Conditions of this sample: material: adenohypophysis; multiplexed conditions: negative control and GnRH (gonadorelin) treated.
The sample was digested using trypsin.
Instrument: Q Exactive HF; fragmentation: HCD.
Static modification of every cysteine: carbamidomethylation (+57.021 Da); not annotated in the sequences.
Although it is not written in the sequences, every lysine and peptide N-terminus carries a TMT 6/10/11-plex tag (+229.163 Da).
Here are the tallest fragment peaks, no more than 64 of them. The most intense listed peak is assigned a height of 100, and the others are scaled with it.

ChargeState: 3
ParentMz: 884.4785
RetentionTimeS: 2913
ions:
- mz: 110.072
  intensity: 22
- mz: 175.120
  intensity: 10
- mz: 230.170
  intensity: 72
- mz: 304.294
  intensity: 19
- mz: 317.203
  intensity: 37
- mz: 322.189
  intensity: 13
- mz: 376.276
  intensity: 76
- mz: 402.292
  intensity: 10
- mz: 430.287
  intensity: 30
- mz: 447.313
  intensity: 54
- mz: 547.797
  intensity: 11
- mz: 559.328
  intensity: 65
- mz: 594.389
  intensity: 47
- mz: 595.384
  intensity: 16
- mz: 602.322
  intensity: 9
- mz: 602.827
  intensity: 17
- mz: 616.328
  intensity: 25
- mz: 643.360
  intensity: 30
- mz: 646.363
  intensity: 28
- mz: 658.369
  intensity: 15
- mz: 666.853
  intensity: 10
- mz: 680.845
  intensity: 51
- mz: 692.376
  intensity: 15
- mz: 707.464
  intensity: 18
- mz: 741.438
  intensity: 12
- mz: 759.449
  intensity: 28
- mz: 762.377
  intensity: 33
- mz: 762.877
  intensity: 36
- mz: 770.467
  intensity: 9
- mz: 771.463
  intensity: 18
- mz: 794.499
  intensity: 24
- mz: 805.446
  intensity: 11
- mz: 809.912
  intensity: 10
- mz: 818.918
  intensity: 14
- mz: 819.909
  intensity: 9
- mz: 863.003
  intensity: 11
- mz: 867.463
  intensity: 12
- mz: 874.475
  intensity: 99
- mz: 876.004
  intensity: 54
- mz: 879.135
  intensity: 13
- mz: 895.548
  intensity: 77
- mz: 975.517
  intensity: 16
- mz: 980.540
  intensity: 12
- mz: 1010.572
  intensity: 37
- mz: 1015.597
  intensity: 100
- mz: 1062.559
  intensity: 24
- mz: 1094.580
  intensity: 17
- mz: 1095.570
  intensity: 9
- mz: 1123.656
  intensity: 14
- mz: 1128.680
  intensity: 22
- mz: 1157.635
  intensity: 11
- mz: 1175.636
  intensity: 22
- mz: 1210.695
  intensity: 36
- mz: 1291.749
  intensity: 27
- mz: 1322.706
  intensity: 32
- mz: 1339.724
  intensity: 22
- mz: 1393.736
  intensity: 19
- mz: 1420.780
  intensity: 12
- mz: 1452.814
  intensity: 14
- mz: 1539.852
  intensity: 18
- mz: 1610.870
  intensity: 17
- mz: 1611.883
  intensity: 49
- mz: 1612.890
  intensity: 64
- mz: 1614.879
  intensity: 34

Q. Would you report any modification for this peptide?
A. No, nothing to report.

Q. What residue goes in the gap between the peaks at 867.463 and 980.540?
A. Spacing 113.077 -> leucine or isoleucine (L/I), residue mass 113.084.

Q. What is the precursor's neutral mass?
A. 2650.414 Da, obtained as 3 × (m/z − 1.00728).

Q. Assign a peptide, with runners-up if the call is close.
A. IANDHSLNHEYLPILGLAEFR [0.99]

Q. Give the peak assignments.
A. Imm-H = 110.07, y1+ = 175.12, tag ion = 230.17, y2+ = 322.19, b8++ = 547.80, b9++ = 616.33, b4+ = 643.36, b10++ = 680.85, y6+ = 692.38, b11++ = 762.38, b11++ iso1 = 762.88, y7+ = 805.45, b12-H2O++ = 809.91, b12++ = 818.92, b6+ = 867.46, b7+ = 980.54, y9+ = 1015.60, y18++ = 1062.56, b8+ = 1094.58, y10+ = 1128.68, y11+ = 1291.75, y12+ = 1420.78, y13-H2O+ = 1539.85

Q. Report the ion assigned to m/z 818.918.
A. It is b12++ at m/z 818.918: the first 12 residues (IANDHSLNHEYL), charge 2+.

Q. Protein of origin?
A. Aspartate aminotransferase, cytoplasmic (Got1, P13221), residues 61 to 81.

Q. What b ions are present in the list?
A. b4, b6, b7, b8, b9, b10, b11 and b12.